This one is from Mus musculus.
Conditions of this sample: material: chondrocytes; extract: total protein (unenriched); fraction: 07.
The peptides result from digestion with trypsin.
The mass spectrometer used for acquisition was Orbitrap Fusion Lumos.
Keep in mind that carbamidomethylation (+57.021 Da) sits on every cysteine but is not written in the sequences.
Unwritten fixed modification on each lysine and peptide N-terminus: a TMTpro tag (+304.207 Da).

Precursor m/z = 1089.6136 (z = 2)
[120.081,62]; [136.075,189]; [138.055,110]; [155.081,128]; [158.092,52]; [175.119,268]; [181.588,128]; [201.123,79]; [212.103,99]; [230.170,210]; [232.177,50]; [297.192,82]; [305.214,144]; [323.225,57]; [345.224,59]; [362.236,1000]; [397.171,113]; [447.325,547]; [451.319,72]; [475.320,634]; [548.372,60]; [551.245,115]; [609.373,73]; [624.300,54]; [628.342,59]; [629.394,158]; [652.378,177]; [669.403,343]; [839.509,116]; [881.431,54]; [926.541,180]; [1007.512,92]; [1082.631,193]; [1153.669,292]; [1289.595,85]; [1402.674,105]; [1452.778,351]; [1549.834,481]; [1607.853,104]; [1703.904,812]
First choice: GLPGPP(+15.99)GEAGVSGLPGGIGLR (0.70)
Observed mass: 2177.213 Da
Annotated peaks: 175.119 y1, 345.224 y3, 669.403 y7, 926.541 y10, 1082.631 y12, 1153.669 y13, 1452.778 y16, 1549.834 y17, 1703.904 y19, 362.236 b1, 475.320 b2, 629.394 b4, 158.092 y1-17, 652.378 y7-17, 447.325 a2, 155.081 internal PG, 212.103 internal PGG, 397.171 internal PP(+15.99)GE, 551.245 internal PGPP(+15.99)GE, 305.214 whole tag